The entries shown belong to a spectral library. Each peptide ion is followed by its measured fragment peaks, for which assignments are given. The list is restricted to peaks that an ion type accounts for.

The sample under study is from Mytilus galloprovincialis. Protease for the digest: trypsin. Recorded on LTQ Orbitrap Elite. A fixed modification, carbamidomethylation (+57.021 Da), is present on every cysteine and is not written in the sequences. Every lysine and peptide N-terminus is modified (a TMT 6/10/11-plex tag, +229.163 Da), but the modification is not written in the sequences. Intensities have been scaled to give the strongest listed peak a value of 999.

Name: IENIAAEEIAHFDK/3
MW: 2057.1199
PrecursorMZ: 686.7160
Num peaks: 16
102.055 105 E immonium
110.071 999 H immonium
230.171 684 intact tag
343.255 128 b(1)
376.277 228 y(1)
472.296 263 b(2)
491.304 225 y(2)
586.341 676 b(3)
638.370 593 y(3)
671.435 224 a(4)
699.424 409 b(4)
770.463 225 b(5)
841.506 165 b(6)
970.540 350 b(7)
1099.586 839 b(8)
1212.665 231 b(9)
Match probability: 99%